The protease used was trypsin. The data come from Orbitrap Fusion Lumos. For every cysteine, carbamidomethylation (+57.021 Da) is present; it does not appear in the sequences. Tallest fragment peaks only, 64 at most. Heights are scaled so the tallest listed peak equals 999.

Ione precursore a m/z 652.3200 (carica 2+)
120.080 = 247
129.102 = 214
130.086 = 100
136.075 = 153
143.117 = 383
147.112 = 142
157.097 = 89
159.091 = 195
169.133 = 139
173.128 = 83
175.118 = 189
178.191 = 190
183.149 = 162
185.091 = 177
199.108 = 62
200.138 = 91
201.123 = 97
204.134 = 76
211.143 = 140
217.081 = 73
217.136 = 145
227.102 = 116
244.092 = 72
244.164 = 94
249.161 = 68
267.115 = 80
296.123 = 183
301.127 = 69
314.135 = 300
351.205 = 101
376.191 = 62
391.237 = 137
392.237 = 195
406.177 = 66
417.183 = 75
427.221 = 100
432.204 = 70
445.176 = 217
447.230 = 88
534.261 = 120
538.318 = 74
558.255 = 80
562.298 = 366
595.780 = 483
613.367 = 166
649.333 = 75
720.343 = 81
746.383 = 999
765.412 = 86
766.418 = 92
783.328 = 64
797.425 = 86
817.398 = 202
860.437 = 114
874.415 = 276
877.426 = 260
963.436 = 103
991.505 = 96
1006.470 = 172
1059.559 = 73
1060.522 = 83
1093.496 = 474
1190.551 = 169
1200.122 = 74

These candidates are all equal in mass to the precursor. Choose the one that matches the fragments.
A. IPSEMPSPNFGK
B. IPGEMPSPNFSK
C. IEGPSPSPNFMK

Option A.

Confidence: 0.99
Peak assignments:
y1: 147.11
y2: 204.13
y3: 351.21
y5: 562.30
y6: 649.33
y7: 746.38
y8: 877.43
y9: 1006.47
y10: 1093.50
y11: 1190.55
y11(2+): 595.78
b2: 211.14
b4: 427.22
b5: 558.26
y1-18: 129.10
y1-17: 130.09
a2: 183.15
PS-28 internal: 157.10
PS internal: 185.09
SE internal: 217.08
PSE-18 internal: 296.12
PSE internal: 314.14
PSEM internal: 445.18
immonium F: 120.08